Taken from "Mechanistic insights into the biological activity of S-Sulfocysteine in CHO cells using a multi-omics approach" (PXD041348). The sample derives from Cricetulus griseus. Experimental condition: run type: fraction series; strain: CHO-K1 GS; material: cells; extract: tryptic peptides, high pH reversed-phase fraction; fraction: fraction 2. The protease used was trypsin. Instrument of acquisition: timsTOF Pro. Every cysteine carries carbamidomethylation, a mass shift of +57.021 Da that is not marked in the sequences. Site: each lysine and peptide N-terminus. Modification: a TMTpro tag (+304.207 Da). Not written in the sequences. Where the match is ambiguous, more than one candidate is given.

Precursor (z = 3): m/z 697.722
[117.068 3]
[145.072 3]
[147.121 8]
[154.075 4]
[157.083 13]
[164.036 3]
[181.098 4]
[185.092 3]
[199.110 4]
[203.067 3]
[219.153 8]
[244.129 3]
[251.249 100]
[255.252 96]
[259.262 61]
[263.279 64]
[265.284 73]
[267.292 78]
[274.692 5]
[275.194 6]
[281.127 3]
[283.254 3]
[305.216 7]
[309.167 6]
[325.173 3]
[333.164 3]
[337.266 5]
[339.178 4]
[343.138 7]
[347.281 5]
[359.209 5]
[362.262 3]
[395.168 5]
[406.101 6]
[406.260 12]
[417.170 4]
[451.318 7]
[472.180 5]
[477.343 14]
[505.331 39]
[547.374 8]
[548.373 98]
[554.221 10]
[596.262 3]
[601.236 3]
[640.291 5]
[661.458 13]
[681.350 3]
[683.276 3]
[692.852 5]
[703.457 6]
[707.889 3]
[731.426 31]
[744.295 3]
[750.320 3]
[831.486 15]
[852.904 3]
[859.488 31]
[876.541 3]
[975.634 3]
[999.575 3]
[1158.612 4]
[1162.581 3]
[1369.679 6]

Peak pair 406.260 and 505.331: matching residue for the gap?
Gap of 99.071 observed, consistent with residue mass 99.068 for valine (V).

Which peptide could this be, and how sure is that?
TVPEQPSDGNTIPK
Match confidence: 0.99
Also possible: -

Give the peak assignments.
| m/z | ion |
|---|---|
| 274.69 | y(2)^2 |
| 305.22 | tag ion |
| 406.26 | b(1) |
| 451.32 | y(1) |
| 477.34 | a(2) |
| 505.33 | b(2) |
| 548.37 | y(2) |
| 661.46 | y(3) |
| 731.43 | b(4) |
| 831.49 | a(5) |
| 859.49 | b(5) |
| 876.54 | y(5) |
| 1158.61 | b(8) |

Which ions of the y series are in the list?
y1, y2, y3 and y5.

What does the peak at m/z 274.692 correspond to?
That's y(2)^2 at m/z 274.692, in other words the last 2 residues (PK), charge 2+.

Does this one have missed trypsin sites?
Missed cleavages: none.

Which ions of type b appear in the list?
b1, b2, b4, b5 and b8.